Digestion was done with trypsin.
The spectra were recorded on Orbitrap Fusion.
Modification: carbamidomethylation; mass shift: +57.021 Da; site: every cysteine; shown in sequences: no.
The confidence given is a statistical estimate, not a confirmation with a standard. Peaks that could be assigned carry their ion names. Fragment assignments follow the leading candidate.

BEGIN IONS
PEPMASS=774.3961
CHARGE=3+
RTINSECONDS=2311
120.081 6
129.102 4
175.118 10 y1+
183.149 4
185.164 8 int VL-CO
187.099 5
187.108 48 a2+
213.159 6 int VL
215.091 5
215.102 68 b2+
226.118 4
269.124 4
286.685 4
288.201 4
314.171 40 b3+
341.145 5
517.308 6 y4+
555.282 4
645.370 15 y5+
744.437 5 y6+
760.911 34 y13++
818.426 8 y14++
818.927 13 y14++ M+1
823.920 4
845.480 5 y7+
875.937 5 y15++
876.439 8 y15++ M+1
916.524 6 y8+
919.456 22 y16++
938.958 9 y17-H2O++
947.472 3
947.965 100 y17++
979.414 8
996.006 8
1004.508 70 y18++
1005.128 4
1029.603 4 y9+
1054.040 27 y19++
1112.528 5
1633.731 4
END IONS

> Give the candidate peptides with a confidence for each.
#1 DVVLGSDDYGRDLATVQTLQR - firm

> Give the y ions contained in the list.
y1, y4, y5, y6, y7, y8, y9, y13, y14, y15, y16, y17, y18 and y19.

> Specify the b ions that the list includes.
b2 and b3.